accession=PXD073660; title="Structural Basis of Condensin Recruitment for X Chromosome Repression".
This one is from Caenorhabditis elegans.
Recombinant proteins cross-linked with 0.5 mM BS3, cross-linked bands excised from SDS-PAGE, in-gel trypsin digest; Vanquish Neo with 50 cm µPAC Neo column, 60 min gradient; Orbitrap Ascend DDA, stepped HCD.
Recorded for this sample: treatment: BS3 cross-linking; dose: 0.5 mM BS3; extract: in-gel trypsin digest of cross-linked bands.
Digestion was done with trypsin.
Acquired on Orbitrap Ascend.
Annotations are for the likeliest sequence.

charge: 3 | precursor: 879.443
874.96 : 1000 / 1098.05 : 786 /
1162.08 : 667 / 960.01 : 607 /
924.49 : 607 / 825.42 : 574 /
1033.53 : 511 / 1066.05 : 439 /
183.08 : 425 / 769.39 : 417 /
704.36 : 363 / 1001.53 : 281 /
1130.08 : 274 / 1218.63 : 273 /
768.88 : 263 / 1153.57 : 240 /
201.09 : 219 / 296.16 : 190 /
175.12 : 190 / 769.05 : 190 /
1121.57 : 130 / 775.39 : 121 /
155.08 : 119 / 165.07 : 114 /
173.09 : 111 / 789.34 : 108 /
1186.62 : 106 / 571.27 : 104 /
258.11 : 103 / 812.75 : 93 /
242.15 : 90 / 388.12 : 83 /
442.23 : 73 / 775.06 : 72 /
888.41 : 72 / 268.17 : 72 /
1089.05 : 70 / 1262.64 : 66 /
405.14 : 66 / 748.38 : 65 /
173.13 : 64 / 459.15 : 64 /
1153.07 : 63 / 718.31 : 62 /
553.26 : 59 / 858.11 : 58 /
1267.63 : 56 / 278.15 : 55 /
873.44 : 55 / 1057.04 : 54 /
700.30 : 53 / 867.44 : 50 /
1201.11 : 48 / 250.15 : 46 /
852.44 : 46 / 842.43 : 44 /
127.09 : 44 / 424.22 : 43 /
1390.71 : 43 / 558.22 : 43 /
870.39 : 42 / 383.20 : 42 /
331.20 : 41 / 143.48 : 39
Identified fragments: 175.12 -> y1 | 383.20 -> y6++ | 704.36 -> y12++ | 768.88 -> y13++ | 825.42 -> y14++ | 874.96 -> y15++ | 924.49 -> y16++ | 960.01 -> y17++ | 1033.53 -> y18++ | 1098.05 -> y19++ | 1162.08 -> y20++ | 775.06 -> y20+++ | 1218.63 -> y21++ | 812.75 -> y21+++ | 201.09 -> b2 | 442.23 -> b4 | 571.27 -> b5 | 718.31 -> b6 | 789.34 -> b7 | 888.41 -> b8 | 748.38 -> y6-NH3 | 1262.64 -> y10-NH3 | 1001.53 -> y18-CH4SO++ | 1066.05 -> y19-CH4SO++ | 1089.05 -> y19-H2O++ | 1130.08 -> y20-CH4SO++ | 1153.07 -> y20-H2O++ | 1153.57 -> y20-NH3++ | 1186.62 -> y21-CH4SO++ | 183.08 -> b2-H2O | 296.16 -> b3-H2O | 424.22 -> b4-H2O | 553.26 -> b5-H2O | 700.30 -> b6-H2O | 173.09 -> a2 | 858.11 -> parent-CH4SO+++ | 873.44 -> parent-H2O+++ | 242.15 -> internal-IQ | 258.11 -> internal-QE | 405.14 -> internal-QEM[Oxidation] | 769.39 -> y13++ M+1 | 775.39 -> y20+++ M+1
Best match: [Acetyl]-ASIQEM[Oxidation]AVVLEGAQC[Carbamidomethyl]IIGYRVDR
Assignment confidence: likely